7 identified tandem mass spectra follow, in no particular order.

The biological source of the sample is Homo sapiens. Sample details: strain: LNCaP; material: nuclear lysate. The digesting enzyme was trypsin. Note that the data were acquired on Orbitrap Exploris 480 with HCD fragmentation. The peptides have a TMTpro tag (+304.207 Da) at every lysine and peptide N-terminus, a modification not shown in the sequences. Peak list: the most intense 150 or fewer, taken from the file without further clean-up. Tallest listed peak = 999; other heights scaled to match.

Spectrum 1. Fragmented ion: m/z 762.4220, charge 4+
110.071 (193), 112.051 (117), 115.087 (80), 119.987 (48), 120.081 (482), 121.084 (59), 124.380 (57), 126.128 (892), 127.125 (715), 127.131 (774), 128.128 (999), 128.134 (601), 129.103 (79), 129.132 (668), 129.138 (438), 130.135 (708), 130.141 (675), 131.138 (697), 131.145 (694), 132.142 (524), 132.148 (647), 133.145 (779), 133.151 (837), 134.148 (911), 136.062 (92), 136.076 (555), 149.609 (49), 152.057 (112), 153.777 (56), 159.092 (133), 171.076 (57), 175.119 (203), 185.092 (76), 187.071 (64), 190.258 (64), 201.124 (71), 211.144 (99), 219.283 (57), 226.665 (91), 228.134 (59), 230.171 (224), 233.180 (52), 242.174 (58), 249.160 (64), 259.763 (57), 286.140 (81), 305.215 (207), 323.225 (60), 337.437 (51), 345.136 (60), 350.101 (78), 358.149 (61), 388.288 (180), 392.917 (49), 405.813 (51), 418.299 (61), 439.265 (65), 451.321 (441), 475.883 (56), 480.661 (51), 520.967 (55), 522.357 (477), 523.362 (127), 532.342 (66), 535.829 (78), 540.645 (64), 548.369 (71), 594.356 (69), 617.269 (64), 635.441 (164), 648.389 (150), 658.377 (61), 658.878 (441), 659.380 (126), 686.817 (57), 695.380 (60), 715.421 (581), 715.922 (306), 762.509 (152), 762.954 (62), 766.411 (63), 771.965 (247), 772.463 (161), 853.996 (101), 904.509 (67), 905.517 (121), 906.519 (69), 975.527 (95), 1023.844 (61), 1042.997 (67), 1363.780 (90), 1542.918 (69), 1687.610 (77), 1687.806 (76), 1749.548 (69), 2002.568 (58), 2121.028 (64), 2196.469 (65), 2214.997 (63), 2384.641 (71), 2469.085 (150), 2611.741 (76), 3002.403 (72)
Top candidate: TKYWELIYEDSM(ox)DLIAK
Reliability: 0.99
Species: Homo sapiens
Precursor neutral mass: 3045.659 Da
Explained peaks:
* 128.128 = reporter ion
* 134.148 = reporter ion
* 126.128 = reporter ion
* 133.151 = reporter ion
* 133.145 = reporter ion
* 127.131 = reporter ion
* 127.125 = reporter ion
* 130.135 = reporter ion
* 131.138 = reporter ion
* 131.145 = reporter ion
* 130.141 = reporter ion
* 129.132 = reporter ion
* 132.148 = reporter ion
* 128.134 = reporter ion
* 715.421 = b6++
* 136.076 = immonium Y
* 132.142 = reporter ion
* 522.357 = y2
* 451.321 = y1
* 658.878 = b5++
* 129.138 = reporter ion
* 715.922 = b6++ isotope
* 771.965 = b7++
* 305.215 = intact tag
* 635.441 = y3
* 772.463 = b7++ isotope
* 159.092 = immonium W
* 523.362 = y2 isotope
* 659.380 = b5++ isotope
* 975.527 = b10++
* 350.101 = DSM(ox) internal
* 1542.918 = b7
* 594.356 = b4++

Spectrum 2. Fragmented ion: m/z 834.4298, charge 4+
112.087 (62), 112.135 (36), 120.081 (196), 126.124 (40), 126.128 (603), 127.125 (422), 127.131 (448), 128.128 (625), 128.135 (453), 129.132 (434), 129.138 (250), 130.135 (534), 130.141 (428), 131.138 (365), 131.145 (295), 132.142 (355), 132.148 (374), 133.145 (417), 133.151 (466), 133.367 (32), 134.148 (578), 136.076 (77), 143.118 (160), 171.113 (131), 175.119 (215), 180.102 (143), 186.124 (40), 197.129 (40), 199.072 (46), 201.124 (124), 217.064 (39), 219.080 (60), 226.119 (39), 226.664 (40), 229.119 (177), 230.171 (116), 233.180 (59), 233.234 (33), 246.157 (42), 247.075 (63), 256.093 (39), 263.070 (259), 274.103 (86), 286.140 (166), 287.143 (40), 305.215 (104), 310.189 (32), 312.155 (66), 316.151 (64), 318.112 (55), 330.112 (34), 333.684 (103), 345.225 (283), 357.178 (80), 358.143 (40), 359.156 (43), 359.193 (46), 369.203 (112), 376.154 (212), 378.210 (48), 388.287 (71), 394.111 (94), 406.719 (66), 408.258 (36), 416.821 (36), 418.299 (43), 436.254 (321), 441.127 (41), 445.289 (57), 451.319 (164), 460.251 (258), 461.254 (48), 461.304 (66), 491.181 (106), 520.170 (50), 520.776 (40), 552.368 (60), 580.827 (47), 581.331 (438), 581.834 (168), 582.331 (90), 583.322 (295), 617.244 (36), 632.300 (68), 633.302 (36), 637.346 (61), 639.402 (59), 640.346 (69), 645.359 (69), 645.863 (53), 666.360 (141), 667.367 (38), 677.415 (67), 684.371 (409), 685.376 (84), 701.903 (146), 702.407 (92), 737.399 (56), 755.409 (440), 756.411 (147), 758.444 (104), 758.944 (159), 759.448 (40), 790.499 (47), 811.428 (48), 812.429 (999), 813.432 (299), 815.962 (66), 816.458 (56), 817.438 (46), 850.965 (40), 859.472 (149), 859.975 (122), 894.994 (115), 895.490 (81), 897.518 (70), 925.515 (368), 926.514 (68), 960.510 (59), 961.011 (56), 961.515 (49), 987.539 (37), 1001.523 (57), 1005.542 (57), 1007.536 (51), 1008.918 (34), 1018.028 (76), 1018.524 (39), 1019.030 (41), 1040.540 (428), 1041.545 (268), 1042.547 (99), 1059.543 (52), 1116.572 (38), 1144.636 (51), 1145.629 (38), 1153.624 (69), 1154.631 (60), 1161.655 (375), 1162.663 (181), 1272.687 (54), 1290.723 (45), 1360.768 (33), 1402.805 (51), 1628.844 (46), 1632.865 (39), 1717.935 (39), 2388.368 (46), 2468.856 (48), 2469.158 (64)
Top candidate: MFTAGIDLM(ox)DMASDILQPKGDDVAR
Reliability: 0.98
Species: Homo sapiens
Precursor neutral mass: 3333.690 Da
Explained peaks:
* 812.429 = b5
* 128.128 = reporter ion
* 126.128 = reporter ion
* 134.148 = reporter ion
* 130.135 = reporter ion
* 133.151 = reporter ion
* 128.135 = reporter ion
* 127.131 = reporter ion
* 755.409 = b4
* 581.331 = y8++
* 129.132 = reporter ion
* 130.141 = reporter ion
* 1040.540 = b7
* 127.125 = reporter ion
* 133.145 = reporter ion
* 684.371 = b3
* 1161.655 = y8
* 132.148 = reporter ion
* 925.515 = b6
* 131.138 = reporter ion
* 132.142 = reporter ion
* 436.254 = b1
* 813.432 = b5 isotope
* 131.145 = reporter ion
* 583.322 = b2
* 345.225 = y3
* 1041.545 = b7 isotope
* 263.070 = M(ox)D internal
* 460.251 = y4
* 129.138 = reporter ion
* 175.119 = y1
* 376.154 = DLM(ox) internal
* 120.081 = immonium F
* 1162.663 = y8 isotope
* 229.119 = ID internal
* 581.834 = y8++ isotope
* 286.140 = GID internal
* 143.118 = GI-CO internal
* 758.944 = y11++ isotope
* 859.472 = y13++
* 756.411 = b4 isotope
* 701.903 = y10++
* 666.360 = b3-H2O
* 171.113 = GI internal
* 201.124 = ID-CO internal
* 859.975 = y13++ isotope
* 894.994 = y14++
* 491.181 = DLM(ox)D internal
* 305.215 = intact tag
* 758.444 = y11++
* 1042.547 = b7 2nd isotope
* 394.111 = M(ox)DM internal
* 702.407 = PKGD internal
* 582.331 = y8++ 2nd isotope
* 274.103 = ASD internal
* 685.376 = b3 isotope
* 895.490 = y14++ isotope
* 357.178 = AGID internal
* 1018.028 = y16++
* 897.518 = a6
* 1153.624 = b8
* 645.359 = y9++
* 926.514 = b6 isotope
* 632.300 = y6
* 815.962 = y12++
* 316.151 = SDI internal
* 247.075 = DM internal
* 112.087 = immonium R-NH3
* 1154.631 = b8 isotope
* 219.080 = DM-CO internal
* 960.510 = y15++
* 816.458 = y12++ isotope
* 961.011 = y15++ isotope
* 737.399 = b4-H2O
* 318.112 = DMA internal
* 1272.687 = y9-NH3
* 645.863 = y9++ isotope
* 1144.636 = y8-NH3
* 1402.805 = y10
* 961.515 = y15++ 2nd isotope
* 461.254 = y4 isotope
* 817.438 = PKGDD internal
* 246.157 = y2
* 1019.030 = y16++ 2nd isotope
* 126.124 = reporter ion
* 287.143 = GID internal isotope
* 850.965 = y13-NH3++
* 759.448 = y11++ 2nd isotope
* 226.119 = QP internal
* 1717.935 = y13
* 256.093 = ASD-H2O internal
* 1018.524 = y16++ isotope
* 667.367 = b3-H2O isotope
* 633.302 = y6 isotope
* 408.258 = a1

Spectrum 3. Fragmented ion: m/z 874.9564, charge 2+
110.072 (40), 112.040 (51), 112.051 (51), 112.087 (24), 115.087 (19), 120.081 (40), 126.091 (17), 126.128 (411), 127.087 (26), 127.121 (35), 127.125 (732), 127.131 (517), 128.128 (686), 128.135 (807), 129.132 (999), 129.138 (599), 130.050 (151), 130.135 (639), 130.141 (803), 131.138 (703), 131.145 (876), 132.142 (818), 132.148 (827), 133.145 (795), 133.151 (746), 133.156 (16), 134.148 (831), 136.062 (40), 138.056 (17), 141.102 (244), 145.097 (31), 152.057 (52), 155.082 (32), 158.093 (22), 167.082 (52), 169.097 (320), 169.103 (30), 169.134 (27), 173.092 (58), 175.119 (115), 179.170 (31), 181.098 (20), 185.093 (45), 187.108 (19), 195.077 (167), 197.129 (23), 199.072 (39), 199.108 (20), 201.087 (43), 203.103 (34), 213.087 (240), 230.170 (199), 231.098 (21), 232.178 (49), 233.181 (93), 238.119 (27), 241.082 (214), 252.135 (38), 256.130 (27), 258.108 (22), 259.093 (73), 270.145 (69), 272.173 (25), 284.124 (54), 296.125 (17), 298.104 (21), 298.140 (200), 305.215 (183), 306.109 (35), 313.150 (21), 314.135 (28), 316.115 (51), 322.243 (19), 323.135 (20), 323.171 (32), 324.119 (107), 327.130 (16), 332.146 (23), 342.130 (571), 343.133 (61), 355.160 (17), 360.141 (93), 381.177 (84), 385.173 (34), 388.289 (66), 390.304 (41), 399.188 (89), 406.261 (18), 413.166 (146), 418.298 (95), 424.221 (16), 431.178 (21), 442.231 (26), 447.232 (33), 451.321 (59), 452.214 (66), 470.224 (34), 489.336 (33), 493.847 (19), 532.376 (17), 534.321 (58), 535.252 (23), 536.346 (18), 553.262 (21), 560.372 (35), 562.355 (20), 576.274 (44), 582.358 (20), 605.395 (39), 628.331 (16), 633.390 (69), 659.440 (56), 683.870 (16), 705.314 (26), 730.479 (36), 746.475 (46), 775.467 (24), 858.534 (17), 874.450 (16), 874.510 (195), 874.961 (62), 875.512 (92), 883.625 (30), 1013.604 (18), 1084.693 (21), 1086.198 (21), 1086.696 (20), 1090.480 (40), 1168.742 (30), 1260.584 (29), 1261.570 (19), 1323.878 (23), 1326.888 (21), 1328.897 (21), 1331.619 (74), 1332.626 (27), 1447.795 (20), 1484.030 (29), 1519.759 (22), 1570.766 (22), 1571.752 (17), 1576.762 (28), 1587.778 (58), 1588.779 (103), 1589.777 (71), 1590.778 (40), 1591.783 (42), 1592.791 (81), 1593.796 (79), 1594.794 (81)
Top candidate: LAAVAQGEEENASR
Reliability: 0.90
Species: Homo sapiens
Precursor neutral mass: 1747.898 Da
Explained peaks:
* 129.132 = reporter ion
* 131.145 = reporter ion
* 134.148 = reporter ion
* 132.148 = reporter ion
* 132.142 = reporter ion
* 128.135 = reporter ion
* 130.141 = reporter ion
* 133.145 = reporter ion
* 133.151 = reporter ion
* 127.125 = reporter ion
* 131.138 = reporter ion
* 128.128 = reporter ion
* 130.135 = reporter ion
* 129.138 = reporter ion
* 127.131 = reporter ion
* 126.128 = reporter ion
* 305.215 = intact tag
* 175.119 = y1
* 418.298 = b1
* 1331.619 = y13
* 874.961 = prec++
* 659.440 = b4
* 576.274 = y5
* 390.304 = a1
* 1090.480 = y10
* 730.479 = b5
* 560.372 = b3
* 127.121 = reporter ion
* 489.336 = b2
* 447.232 = y4
* 1260.584 = y12
* 1332.626 = y13 isotope
* 705.314 = y6
* 112.087 = immonium R-NH3
* 158.093 = y1-NH3
* 858.534 = b6
* 532.376 = a3
* 133.156 = reporter ion

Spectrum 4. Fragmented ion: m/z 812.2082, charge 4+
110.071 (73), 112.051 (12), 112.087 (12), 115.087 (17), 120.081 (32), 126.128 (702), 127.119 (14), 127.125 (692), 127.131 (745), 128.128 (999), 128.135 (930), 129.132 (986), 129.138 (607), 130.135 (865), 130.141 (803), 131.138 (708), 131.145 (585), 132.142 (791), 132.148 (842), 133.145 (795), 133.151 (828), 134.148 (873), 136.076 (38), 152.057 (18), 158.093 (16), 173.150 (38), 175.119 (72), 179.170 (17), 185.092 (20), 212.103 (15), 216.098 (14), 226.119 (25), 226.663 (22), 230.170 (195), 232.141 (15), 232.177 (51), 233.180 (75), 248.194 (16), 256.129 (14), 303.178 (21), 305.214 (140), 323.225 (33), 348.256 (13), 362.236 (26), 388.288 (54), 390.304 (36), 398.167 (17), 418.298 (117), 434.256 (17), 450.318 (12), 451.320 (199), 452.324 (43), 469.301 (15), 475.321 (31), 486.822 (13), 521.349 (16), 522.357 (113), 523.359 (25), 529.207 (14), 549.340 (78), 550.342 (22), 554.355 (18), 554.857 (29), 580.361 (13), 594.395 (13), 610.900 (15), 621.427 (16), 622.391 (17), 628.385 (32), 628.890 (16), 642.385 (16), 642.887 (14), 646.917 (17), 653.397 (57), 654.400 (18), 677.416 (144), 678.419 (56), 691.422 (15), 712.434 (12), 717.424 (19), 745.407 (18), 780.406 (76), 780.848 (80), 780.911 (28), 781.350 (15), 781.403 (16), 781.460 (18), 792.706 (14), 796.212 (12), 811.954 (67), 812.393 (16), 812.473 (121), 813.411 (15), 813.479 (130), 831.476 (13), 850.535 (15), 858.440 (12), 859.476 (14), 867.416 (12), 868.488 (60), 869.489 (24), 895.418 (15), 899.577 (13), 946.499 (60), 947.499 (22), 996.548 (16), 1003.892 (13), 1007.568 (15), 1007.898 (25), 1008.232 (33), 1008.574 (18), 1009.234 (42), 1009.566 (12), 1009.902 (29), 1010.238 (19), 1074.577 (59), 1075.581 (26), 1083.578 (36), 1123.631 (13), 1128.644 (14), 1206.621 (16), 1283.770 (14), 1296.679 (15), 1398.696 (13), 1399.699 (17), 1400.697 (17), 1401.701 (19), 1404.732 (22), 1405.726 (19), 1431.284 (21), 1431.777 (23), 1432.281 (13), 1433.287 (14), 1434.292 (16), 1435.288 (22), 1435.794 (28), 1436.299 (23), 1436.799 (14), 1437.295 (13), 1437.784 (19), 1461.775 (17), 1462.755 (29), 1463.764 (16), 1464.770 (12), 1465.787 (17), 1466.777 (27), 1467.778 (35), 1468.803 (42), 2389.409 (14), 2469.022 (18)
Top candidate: GLFKGGDM(ox)SKNVSQSQMAK
Reliability: 0.99
Species: Homo sapiens
Precursor neutral mass: 3244.804 Da
Explained peaks:
* 128.128 = reporter ion
* 129.132 = reporter ion
* 128.135 = reporter ion
* 134.148 = reporter ion
* 130.135 = reporter ion
* 132.148 = reporter ion
* 133.151 = reporter ion
* 130.141 = reporter ion
* 133.145 = reporter ion
* 132.142 = reporter ion
* 127.131 = reporter ion
* 131.138 = reporter ion
* 126.128 = reporter ion
* 127.125 = reporter ion
* 129.138 = reporter ion
* 131.145 = reporter ion
* 451.320 = y1
* 305.214 = intact tag
* 522.357 = y2
* 868.488 = y5
* 653.397 = y3
* 452.324 = y1 isotope
* 1083.578 = y7
* 120.081 = immonium F
* 475.321 = b2
* 362.236 = b1
* 523.359 = y2 isotope
* 869.489 = y5 isotope
* 781.460 = y4
* 654.400 = y3 isotope
* 622.391 = b3
* 642.385 = b7++
* 1434.292 = y18-NH3++
* 996.548 = y6
* 1283.770 = b7
* 642.887 = b7++ isotope
* 127.119 = reporter ion
* 594.395 = a3
* 796.212 = prec-CH4SO++++

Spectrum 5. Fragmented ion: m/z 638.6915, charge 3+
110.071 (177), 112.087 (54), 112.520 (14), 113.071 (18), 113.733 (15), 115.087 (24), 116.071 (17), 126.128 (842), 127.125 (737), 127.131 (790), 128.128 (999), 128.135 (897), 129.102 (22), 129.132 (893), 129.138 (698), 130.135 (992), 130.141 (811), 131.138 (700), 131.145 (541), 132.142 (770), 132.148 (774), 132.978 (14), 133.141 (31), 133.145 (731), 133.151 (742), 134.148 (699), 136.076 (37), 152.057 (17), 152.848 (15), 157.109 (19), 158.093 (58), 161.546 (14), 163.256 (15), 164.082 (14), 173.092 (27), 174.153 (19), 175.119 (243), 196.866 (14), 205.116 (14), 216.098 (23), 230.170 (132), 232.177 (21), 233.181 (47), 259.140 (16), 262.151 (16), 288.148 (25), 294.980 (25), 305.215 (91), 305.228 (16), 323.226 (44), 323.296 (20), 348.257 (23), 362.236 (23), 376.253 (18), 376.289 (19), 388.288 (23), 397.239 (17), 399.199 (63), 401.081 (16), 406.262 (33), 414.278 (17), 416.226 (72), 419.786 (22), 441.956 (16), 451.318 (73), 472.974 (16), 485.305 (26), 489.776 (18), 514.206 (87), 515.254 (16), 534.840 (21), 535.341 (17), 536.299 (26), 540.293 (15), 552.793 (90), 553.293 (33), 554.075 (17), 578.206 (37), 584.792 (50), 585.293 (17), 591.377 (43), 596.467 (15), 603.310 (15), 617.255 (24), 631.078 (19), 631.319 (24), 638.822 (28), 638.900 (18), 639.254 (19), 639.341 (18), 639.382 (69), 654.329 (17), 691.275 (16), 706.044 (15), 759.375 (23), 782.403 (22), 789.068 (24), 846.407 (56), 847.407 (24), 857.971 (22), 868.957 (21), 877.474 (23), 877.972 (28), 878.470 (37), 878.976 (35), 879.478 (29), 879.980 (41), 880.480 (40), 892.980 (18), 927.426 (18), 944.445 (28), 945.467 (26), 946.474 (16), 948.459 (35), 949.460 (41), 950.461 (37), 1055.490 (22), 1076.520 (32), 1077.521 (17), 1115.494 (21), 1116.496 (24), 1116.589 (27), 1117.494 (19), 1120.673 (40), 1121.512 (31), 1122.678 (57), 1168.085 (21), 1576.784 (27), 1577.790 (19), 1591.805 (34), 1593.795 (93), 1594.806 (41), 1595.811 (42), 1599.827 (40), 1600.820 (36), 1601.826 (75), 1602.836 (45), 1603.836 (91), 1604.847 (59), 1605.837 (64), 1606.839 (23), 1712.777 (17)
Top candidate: TKMVSQSQPGSR
Reliability: 0.99
Species: Homo sapiens
Precursor neutral mass: 1913.053 Da
Explained peaks:
* 128.128 = reporter ion
* 130.135 = reporter ion
* 128.135 = reporter ion
* 129.132 = reporter ion
* 126.128 = reporter ion
* 130.141 = reporter ion
* 127.131 = reporter ion
* 132.148 = reporter ion
* 132.142 = reporter ion
* 133.151 = reporter ion
* 127.125 = reporter ion
* 133.145 = reporter ion
* 131.138 = reporter ion
* 134.148 = reporter ion
* 129.138 = reporter ion
* 131.145 = reporter ion
* 175.119 = y1
* 305.215 = intact tag
* 416.226 = y4
* 399.199 = y4-NH3
* 158.093 = y1-NH3
* 846.407 = y8
* 112.087 = immonium R-NH3
* 406.262 = b1
* 1076.520 = y10
* 133.141 = reporter ion
* 485.305 = b3++
* 945.467 = y9
* 631.319 = y6
* 847.407 = y8 isotope
* 759.375 = y7
* 419.786 = b2++
* 534.840 = b4++
* 157.109 = y1-H2O
* 1077.521 = y10 isotope
* 535.341 = b4++ isotope
* 946.474 = y9 isotope
* 262.151 = y2

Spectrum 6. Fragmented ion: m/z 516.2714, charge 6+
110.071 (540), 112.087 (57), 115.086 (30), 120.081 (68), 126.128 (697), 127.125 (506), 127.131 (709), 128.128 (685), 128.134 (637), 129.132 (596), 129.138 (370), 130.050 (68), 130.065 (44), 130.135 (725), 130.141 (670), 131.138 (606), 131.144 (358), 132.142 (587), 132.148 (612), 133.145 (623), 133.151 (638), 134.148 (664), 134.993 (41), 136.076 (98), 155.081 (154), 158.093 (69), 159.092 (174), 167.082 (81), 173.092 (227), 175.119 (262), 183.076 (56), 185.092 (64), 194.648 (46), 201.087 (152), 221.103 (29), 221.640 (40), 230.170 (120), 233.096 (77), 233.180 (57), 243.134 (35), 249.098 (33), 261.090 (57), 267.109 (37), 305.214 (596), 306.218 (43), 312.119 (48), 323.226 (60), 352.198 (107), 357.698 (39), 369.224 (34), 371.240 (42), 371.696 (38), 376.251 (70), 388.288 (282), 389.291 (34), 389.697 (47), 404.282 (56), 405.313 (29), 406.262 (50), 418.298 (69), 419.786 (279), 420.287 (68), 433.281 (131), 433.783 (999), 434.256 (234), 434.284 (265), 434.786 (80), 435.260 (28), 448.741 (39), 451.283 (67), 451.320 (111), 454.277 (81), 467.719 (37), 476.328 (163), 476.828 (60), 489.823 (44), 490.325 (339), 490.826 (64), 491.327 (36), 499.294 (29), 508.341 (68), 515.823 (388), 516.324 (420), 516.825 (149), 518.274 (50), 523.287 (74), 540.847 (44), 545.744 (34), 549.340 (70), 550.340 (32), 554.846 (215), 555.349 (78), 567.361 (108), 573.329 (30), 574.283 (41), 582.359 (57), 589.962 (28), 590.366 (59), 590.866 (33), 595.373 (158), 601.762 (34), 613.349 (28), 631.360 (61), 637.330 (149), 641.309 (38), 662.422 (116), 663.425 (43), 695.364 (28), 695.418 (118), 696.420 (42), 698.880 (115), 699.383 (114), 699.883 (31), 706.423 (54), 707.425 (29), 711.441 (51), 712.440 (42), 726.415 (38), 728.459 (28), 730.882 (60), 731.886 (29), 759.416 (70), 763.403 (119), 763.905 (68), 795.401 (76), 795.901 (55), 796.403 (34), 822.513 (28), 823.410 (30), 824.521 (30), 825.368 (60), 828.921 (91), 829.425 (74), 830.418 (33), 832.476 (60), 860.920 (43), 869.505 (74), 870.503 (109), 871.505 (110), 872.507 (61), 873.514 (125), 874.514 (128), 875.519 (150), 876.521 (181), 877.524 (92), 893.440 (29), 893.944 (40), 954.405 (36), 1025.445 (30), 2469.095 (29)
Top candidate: EKLEAEMEAARHEHQLM(ox)LM(ox)R
Reliability: 0.90
Species: Homo sapiens
Precursor neutral mass: 3091.585 Da
Explained peaks:
* 433.783 = b2++
* 130.135 = reporter ion
* 127.131 = reporter ion
* 126.128 = reporter ion
* 128.128 = reporter ion
* 130.141 = reporter ion
* 134.148 = reporter ion
* 133.151 = reporter ion
* 128.134 = reporter ion
* 133.145 = reporter ion
* 132.148 = reporter ion
* 131.138 = reporter ion
* 129.132 = reporter ion
* 305.214 = intact tag
* 132.142 = reporter ion
* 110.071 = immonium H
* 127.125 = reporter ion
* 129.138 = reporter ion
* 131.144 = reporter ion
* 490.325 = b3++
* 434.284 = b2++ isotope
* 175.119 = y1
* 434.256 = b1
* 554.846 = b4++
* 434.786 = b2++ 2nd isotope
* 555.349 = b4++ isotope
* 759.416 = y6-CH4SO
* 158.093 = y1-NH3
* 490.826 = b3++ isotope
* 631.360 = y5-CH4SO
* 590.366 = b5++
* 112.087 = immonium R-NH3
* 518.274 = y4-CH4SO
* 406.262 = a1
* 306.218 = intact tag isotope
* 371.240 = y3-CH4SO
* 491.327 = b3++ 2nd isotope
* 590.866 = b5++ isotope
* 823.410 = y6
* 695.364 = y5
* 435.260 = b1 isotope

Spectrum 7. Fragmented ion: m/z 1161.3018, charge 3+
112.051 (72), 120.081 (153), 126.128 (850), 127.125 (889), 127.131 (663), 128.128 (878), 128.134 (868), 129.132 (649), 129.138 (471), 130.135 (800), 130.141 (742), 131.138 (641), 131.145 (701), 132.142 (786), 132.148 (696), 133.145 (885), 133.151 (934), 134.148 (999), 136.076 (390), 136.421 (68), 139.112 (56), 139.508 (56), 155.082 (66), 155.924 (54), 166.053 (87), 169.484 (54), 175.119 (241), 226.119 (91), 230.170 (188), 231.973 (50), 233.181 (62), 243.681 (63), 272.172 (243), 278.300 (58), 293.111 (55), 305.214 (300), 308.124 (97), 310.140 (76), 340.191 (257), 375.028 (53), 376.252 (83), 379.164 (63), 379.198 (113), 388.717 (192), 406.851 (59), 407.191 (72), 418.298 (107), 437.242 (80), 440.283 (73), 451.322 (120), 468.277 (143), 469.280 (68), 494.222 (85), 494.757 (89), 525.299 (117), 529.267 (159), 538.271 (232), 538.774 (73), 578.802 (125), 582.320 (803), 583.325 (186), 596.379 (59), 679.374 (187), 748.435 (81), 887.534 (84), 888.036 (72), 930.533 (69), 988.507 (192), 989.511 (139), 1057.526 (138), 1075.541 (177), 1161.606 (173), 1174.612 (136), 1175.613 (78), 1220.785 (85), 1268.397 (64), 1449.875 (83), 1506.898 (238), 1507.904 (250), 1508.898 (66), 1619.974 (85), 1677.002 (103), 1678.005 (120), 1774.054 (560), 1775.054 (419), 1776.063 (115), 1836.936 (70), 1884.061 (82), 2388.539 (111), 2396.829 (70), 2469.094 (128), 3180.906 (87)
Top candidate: YGGPPPDSVYSGVQPGIGTEVFVGKIPR
Reliability: 0.99
Species: Homo sapiens
Precursor neutral mass: 3480.884 Da
Explained peaks:
* 134.148 = reporter ion
* 133.151 = reporter ion
* 127.125 = reporter ion
* 133.145 = reporter ion
* 128.128 = reporter ion
* 128.134 = reporter ion
* 126.128 = reporter ion
* 582.320 = b3
* 130.135 = reporter ion
* 132.142 = reporter ion
* 130.141 = reporter ion
* 131.145 = reporter ion
* 132.148 = reporter ion
* 127.131 = reporter ion
* 129.132 = reporter ion
* 131.138 = reporter ion
* 1774.054 = y14
* 129.138 = reporter ion
* 1775.054 = y14 isotope
* 136.076 = immonium Y
* 305.214 = intact tag
* 1507.904 = y11 isotope
* 272.172 = y2
* 175.119 = y1
* 1506.898 = y11
* 988.507 = b7
* 679.374 = b4
* 583.325 = b3 isotope
* 1075.541 = b8
* 120.081 = immonium F
* 468.277 = b1
* 989.511 = b7 isotope
* 1057.526 = b8-H2O
* 1174.612 = b9
* 1678.005 = y13 isotope
* 525.299 = b2
* 1776.063 = y14 2nd isotope
* 1677.002 = y13
* 308.124 = YSG internal
* 226.119 = QP internal
* 1619.974 = y12
* 494.222 = PPPDS internal
* 887.534 = y14++
* 1449.875 = y10
* 1175.613 = b9 isotope
* 310.140 = PPD internal
* 440.283 = a1
* 407.191 = PPPD internal
* 888.036 = y14++ isotope
* 469.280 = b1 isotope
* 1508.898 = y11 2nd isotope
* 155.082 = GP internal